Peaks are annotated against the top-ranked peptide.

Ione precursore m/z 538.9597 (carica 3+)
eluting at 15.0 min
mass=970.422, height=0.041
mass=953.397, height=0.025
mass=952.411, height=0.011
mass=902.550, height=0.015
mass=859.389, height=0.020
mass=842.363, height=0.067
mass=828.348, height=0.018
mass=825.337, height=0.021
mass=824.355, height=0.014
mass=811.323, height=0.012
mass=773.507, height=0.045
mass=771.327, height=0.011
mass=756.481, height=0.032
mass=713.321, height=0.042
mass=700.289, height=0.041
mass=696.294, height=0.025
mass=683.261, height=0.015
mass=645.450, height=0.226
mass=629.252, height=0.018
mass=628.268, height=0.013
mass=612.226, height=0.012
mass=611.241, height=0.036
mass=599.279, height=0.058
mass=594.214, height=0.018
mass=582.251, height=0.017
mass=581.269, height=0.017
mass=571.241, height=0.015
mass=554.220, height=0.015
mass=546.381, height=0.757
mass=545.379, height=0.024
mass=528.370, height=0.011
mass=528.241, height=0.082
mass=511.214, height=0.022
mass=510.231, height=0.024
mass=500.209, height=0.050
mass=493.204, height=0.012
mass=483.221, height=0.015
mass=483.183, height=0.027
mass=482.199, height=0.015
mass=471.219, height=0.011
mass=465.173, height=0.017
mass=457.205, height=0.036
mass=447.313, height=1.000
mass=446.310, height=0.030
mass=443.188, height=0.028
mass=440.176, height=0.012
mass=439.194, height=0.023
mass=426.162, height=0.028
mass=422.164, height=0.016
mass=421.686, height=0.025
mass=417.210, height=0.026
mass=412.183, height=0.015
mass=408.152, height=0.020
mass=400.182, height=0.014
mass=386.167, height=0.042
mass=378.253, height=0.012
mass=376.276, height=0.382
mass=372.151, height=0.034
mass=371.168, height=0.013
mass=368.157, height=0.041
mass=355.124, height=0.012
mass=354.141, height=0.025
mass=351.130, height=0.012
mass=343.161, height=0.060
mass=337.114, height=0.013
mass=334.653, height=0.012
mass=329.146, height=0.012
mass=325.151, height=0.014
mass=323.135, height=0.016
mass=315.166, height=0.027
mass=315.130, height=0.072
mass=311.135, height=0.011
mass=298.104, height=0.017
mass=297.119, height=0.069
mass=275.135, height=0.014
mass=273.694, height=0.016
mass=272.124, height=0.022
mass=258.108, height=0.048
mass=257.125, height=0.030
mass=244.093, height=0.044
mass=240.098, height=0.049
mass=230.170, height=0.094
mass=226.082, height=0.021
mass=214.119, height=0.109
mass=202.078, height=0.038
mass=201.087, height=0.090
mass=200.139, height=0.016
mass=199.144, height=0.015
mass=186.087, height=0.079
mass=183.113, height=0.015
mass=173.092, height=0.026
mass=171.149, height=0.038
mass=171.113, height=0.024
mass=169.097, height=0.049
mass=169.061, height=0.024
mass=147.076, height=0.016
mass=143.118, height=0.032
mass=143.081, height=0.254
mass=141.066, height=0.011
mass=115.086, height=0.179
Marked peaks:
mz,ion
115.086,a2
143.081,b2
143.118,internal-VA-CO
171.113,internal-VA
171.149,internal-VV-CO
173.092,internal-AE-CO
186.087,internal-GQ
199.144,internal-VV
201.087,internal-AE
214.119,b3
226.082,internal-NE-H2O
230.170,whole tag
240.098,internal-EQ-H2O
244.093,internal-NE
257.125,internal-GQA
258.108,internal-EQ
272.124,internal-AAE
273.694,y3^2
297.119,internal-EGQ-H2O
315.130,internal-EGQ
315.166,a4
325.151,b4-H2O
329.146,internal-AAEG
343.161,b4
354.141,internal-NEQ-H2O
371.168,internal-GQAN
372.151,internal-NEQ
376.276,y1
386.167,internal-AEGQ
400.182,b5
443.188,internal-QANE
447.313,y2
471.219,internal-NEQV
510.231,b6-H2O
511.214,b6-NH3
528.241,b6
528.370,y3-H2O
546.381,y3
581.269,b7-H2O
582.251,b7-NH3
599.279,b7
645.450,y4
696.294,b8-NH3
713.321,b8
756.481,y5-NH3
773.507,y5
824.355,b9-H2O
825.337,b9-NH3
842.363,b9
902.550,y6
952.411,b10-H2O
953.397,b10-NH3
970.422,b10
Leading candidate: AAAEGQANEQVVAK(+229.16) - firm, 99%
Modifications: a TMT 6/10/11-plex tag on K14
Formula: C65[13C]4H116N19[15N]O24
Explained intensity: 82%
Order not shown by the fragments: none

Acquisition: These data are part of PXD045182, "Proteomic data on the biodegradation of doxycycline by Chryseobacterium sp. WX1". Sample: Chryseobacterium sp. P567. A doxycycline-degrading bacterium, Chryseobacterium sp. WX1, was studied to understand the molecular basis of doxycycline degradation. Cells were grown in triplicate in degradation medium with or without doxycycline (50 mg/L) for 24 h, and proteomes were compared by TMT-labelled quantitative proteomics, with the pooled TMT sample fractionated into 14 runs. Conditions of this sample: strain: WX1; material: cells; time: 24 h; medium: doxycycline degradation medium. Protein cleavage by trypsin. The measurements used Orbitrap Exploris 480 as the mass spectrometer and HCD for fragmentation.